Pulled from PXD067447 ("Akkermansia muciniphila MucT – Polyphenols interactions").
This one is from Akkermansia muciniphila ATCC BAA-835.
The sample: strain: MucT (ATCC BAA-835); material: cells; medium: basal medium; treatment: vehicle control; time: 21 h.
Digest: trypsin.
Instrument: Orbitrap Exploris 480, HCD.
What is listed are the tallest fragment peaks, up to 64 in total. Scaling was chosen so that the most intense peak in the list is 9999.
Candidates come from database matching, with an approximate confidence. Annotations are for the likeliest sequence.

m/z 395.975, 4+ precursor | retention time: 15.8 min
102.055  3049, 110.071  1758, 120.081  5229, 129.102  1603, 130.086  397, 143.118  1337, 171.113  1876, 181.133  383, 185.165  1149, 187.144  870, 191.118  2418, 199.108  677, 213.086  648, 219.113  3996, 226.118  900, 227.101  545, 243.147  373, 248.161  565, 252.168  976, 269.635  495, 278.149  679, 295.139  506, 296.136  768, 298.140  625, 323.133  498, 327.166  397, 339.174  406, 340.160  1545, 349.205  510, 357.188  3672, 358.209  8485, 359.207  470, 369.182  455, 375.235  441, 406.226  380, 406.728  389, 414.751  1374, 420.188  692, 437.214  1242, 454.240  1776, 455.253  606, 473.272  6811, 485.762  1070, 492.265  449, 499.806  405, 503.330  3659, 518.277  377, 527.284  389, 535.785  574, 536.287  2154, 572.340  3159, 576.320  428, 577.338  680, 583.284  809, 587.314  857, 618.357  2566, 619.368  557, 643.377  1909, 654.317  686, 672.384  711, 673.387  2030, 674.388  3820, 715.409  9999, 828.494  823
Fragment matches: {"102.06": "imm. E", "129.10": "y1-18", "130.09": "y1-17", "143.12": "internal AV-28", "171.11": "internal AV", "199.11": "internal PE-28", "213.09": "internal PD", "219.11": "b4-17^2", "226.12": "b2-17", "227.10": "internal PE", "243.15": "b2", "252.17": "y4^2", "298.14": "internal PEA", "339.17": "b3-18", "340.16": "b3-17", "349.21": "y6-18^2", "357.19": "b3", "358.21": "y6^2", "414.75": "y7^2", "437.21": "b4-17", "454.24": "b4", "499.81": "y9^2", "503.33": "y4", "583.28": "b5", "618.36": "y5", "654.32": "b6", "715.41": "y6", "828.49": "y7"}
Plausible peptides: {"KNNPEAVIPDSRLK": 0.99}
Modified residues: none; Elemental formula: C68H117N21O22; Explained intensity: 55%; Source protein: Tetratricopeptide repeat protein (Amuc_0543, B2UP11); Organism: Akkermansia muciniphila; Order taken from the database: K1-N2, S11-K14